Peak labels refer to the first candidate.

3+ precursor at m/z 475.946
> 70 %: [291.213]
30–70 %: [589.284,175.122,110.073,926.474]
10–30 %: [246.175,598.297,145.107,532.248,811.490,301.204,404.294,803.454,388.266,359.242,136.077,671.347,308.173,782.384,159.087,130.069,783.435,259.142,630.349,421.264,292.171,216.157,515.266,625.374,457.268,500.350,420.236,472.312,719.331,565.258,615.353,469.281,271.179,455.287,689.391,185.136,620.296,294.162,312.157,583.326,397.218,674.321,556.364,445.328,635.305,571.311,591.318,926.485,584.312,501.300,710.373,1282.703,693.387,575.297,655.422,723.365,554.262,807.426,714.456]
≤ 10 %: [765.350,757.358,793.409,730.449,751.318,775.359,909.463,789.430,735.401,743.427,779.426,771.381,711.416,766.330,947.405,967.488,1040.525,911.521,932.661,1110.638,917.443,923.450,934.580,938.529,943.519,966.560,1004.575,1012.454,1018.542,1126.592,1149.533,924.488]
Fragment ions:
y1: 175.12
y4: 500.35
y6: 714.46
y7: 811.49
b4²⁺: 308.17
b7: 926.49
y2-NH3: 271.18
b4-NH3: 598.30
b6-H2O²⁺: 397.22
b7-NH3: 909.46
Putative peptide: (itraq4)-NAREPVDIVLR (confidence 85%)
Modifications: an iTRAQ 4-plex tag on the N-terminus; Formula: C59[13C]3H108N19[15N]O18; Calculated monoisotopic mass: 1424.8221 Da; Share of listed intensity explained: 13%; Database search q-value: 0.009; From protein: AcrB/AcrD/AcrF family protein (DN052_08385, A0A2W1KFQ1); Taxon: Acidithiobacillus ferrooxidans; Observed mass: 1424.816 Da; Order not shown by the fragments: N1-E4, V6-D7, I8-L10

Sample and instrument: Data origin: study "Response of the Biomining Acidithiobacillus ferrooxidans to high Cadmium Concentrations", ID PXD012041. The sample was sourced from Acidithiobacillus ferrooxidans ATCC 53993. Proteolysis: trypsin. Spectrometer: TripleTOF 5600.